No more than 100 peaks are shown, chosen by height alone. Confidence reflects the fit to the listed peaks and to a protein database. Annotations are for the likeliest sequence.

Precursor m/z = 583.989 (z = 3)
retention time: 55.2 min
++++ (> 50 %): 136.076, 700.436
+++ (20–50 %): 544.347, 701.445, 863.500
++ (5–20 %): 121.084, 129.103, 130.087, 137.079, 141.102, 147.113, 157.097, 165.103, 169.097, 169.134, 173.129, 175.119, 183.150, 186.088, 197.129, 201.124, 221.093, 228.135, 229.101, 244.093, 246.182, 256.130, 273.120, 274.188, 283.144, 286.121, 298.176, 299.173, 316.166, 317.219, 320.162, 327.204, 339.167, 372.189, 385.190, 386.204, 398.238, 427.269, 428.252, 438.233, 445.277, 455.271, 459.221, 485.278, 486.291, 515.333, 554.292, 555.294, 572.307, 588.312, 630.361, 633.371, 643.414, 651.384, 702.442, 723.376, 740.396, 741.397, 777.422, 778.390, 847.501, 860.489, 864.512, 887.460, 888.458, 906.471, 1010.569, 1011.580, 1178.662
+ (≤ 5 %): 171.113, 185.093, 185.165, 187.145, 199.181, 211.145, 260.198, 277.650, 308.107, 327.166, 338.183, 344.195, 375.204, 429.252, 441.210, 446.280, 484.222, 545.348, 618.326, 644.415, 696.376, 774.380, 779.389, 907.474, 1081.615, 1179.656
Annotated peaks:
- 147.113: y1 +K
- 246.182: y2 +V
- 317.219: y3 +A
- 445.277: y4 +Q
- 544.347: y5 +V
- 643.414: y6 +V
- 700.436: y7 +G
- 863.500: y8 +Y
- 1010.569: y9 +F
- 1081.615: y10 +A
- 1178.662: y11 +P
- 201.124: b2 +IS
- 386.204: b4 +GQ
- 485.278: b5 +V
- 572.307: b6 +S
- 740.396: b8 +PA
- 887.460: b9 +F
- 129.103: y1-H2O
- 130.087: y1-NH3
- 427.269: y4-H2O
- 428.252: y4-NH3
- 554.292: b6-H2O
- 173.129: a2
- 141.102: int. PA-CO
- 157.097: int. GV
- 169.097: int. PA
- 171.113: int. AV
- 185.093: int. SP
- 186.088: int. GQ
- 221.093: int. YG
- 228.135: int. QV
- 256.130: int. SPA
- 273.120: int. SGQ
- 299.173: int. VQA
- 316.166: int. PAF
- 320.162: int. YGV
- 327.204: int. VVQ
- 372.189: int. SGQV
- 398.238: int. VVQA
- 136.076: immonium Y
- 137.079: immonium Y isotope
- 429.252: y4-NH3 isotope
- 446.280: y4 isotope
- 545.348: y5 isotope
- 555.294: b6-H2O isotope
- 644.415: y6 isotope
- 701.445: y7 isotope
- 702.442: y7 2nd isotope
- 741.397: b8 isotope
- 888.458: b9 isotope
- 1011.580: y9 isotope
- 1179.656: y11 isotope
Peptide: ISGQVSPAFYGVVQAVK
Conf.: very high, 99%
Monoisotopic mass: 1748.9461 Da
Backbone bonds with an ion: 14 of 16
Neutral mass: 1748.945 Da
Order not fixed by the main ion series: I1-S2, G3-Q4

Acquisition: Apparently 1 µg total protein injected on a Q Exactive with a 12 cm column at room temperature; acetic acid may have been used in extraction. The protein sample was treated with trypsin for digestion. The method of fragmentation was HCD.